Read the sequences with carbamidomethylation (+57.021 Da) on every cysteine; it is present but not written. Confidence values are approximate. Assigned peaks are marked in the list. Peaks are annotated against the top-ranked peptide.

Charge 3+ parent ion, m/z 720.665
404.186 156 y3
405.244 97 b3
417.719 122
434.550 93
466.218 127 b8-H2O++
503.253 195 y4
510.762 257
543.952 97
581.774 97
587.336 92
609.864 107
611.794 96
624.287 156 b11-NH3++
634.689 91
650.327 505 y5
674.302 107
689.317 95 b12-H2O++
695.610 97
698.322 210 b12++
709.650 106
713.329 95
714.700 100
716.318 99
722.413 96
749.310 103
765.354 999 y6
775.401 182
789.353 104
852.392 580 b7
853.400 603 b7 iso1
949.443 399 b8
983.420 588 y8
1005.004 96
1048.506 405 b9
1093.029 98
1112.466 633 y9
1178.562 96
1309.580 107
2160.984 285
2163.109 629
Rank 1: KYLSDMNPVESMDFVNDR - 99%
PTMs: none
Elemental formula: C92H142N24O32S2
Calculated monoisotopic mass: 2158.9663 Da
Explained intensity: 62%
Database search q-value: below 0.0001
Protein match: Transcription termination factor Rho (rho, A0A1M5IP70)
Protein positions: 569-586
Protein's organism: Flavobacterium johnsoniae
Observed mass: 2158.973 Da
Residues whose order the peaks leave open: K1-L3, S4-N7, S11-M12, N16-R18

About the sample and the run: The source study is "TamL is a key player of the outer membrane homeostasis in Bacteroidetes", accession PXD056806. Taxonomy: Flavobacterium johnsoniae. Conditions of this sample: medium: CYE medium. The peptides come from proteins digested with trypsin. Analysis was carried out on timsTOF Pro.